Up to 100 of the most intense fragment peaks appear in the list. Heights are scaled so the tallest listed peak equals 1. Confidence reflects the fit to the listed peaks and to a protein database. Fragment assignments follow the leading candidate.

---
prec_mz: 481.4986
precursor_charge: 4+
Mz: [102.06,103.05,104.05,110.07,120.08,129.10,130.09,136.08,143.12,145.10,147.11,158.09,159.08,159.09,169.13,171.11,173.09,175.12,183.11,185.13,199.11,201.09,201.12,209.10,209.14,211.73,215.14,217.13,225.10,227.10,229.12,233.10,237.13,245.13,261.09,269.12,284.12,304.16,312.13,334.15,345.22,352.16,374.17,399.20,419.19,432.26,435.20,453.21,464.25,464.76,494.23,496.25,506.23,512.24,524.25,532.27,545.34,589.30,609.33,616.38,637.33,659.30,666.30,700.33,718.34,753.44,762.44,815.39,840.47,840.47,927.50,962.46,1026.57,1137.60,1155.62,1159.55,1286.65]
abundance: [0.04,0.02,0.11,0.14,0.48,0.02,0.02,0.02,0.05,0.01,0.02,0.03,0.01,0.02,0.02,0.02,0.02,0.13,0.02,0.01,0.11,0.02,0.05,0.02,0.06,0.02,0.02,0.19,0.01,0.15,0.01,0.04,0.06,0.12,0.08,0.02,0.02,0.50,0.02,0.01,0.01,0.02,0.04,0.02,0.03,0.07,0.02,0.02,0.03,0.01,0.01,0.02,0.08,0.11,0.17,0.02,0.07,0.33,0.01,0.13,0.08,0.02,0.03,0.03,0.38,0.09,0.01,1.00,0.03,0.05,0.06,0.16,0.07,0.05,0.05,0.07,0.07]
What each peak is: 524.25 is b5+; 110.07 is imm(H); 175.12 is y1+; 616.38 is y6+; 104.05 is imm(M); 753.44 is y7+; 637.33 is b6+; 506.23 is b5-H2O+; 432.26 is y4+; 1286.65 is y12+; 545.34 is y5+; 1026.57 is y10+; 237.13 is b2+; 927.50 is y9+; 209.14 is a2+; 1155.62 is y11+; 1137.60 is y11-H2O+; 102.06 is imm(E); 374.17 is IME internal; 464.25 is y9++; 840.47 is y8+; 158.09 is y1-NH3+; 496.25 is a5+; 435.20 is b4-H2O+; 352.16 is b3+; 312.13 is SSH internal; 453.21 is b4+; 609.33 is a6+; 334.15 is b3-H2O+; 345.22 is y3+
Best match: HVDTAIMEVSSHALSLGR (near certain, 99%)
Chemical formula: C81H135N25O27S; Explained intensity: 29%; Bonds covered: 15 of 17; Protein match: UDP-N-acetylmuramoyl-L-alanyl-D-glutamate--2,6-diaminopimelate ligase (murE, Q03523); Protein positions: 169-186; Species: Bacillus subtilis; Neutral mass: 1921.965 Da

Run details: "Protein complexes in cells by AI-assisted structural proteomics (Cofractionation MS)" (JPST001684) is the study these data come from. Source species: Bacillus subtilis subsp. subtilis str. 168. Sample conditions: strain: 168. The proteins underwent trypsin digestion. MS/MS acquired on Q Exactive.